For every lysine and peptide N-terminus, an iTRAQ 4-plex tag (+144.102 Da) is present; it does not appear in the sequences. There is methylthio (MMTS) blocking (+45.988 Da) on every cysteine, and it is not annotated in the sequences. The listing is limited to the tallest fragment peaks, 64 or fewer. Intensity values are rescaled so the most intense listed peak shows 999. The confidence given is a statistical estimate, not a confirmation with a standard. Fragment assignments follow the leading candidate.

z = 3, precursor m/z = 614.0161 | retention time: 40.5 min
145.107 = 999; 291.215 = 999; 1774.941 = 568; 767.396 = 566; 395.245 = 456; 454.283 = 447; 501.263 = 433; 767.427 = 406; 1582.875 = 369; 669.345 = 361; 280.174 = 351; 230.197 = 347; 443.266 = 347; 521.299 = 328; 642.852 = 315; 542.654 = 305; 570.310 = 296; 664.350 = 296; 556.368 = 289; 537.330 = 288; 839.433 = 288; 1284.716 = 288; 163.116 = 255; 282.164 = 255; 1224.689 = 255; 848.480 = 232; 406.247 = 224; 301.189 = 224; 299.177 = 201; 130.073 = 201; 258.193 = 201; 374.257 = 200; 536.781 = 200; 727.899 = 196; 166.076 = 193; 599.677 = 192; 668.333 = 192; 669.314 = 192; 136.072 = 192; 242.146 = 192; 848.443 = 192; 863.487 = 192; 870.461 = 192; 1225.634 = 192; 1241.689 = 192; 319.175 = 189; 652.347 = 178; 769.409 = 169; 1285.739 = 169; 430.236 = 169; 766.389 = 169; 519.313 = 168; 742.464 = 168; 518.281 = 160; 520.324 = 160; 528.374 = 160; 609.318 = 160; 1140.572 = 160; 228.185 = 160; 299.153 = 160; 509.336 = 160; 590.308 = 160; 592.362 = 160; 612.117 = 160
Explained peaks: 291.215 [y1], 454.283 [y2], 1284.716 [y9], 642.852 [y9++], 1582.875 [y12], 258.193 [b1], 443.266 [b3], 556.368 [b4], 230.197 [a1]
Possible identities: {"IQGIPHLRPTEYK": "moderate, 75%"}

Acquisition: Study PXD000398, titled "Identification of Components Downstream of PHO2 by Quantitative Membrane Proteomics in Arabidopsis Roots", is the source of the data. This one is from Arabidopsis thaliana. Experimental condition: material: root; fraction: SCX fraction 48. Cleavage enzyme: trypsin. Which instrument? TripleTOF 5600.